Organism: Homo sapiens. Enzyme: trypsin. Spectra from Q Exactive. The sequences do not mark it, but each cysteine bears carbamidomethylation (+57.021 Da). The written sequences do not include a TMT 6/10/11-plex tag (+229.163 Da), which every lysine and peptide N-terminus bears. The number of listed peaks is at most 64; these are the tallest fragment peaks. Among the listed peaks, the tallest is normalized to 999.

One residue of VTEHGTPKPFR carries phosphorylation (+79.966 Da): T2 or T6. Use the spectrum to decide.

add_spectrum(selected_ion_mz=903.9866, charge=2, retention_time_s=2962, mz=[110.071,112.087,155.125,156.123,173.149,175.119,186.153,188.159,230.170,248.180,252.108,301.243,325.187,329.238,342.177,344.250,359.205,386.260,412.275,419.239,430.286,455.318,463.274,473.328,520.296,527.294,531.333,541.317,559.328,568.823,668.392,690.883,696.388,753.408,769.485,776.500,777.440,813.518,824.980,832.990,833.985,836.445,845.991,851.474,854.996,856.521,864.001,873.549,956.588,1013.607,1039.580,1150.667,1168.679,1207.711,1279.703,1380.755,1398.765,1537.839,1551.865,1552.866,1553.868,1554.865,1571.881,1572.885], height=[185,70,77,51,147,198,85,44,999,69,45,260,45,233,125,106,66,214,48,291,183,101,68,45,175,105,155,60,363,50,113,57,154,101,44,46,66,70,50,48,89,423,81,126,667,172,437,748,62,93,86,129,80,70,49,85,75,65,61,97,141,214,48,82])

The peptide is VTEHGT[+79.9663]PKPFR; the site is T6. Judged by b2 at 430.286, b3 at 559.328 and b4 at 696.388, the fit is to T6 and not to T2.

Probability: 99%
Annotated peaks: 175.119: y1; 419.239: y3; 776.500: y4; 873.549: y5; 329.238: b1; 430.286: b2; 559.328: b3; 696.388: b4; 753.408: b5; 856.521: y5-NH3; 956.588: y6-H3PO4; 1013.607: y7-H3PO4; 1150.667: y8-H3PO4; 1279.703: y9-H3PO4; 1380.755: y10-H3PO4; 690.883: y10-H3PO4++; 412.275: b2-H2O; 541.317: b3-H2O; 836.445: b6-H3PO4; 301.243: a1; 531.333: a3; 668.392: a4; 854.996: precursor-H3PO4++; 455.318: internal-PK; 110.071: H immonium; 112.087: R-NH3 immonium; 230.170: cleaved tag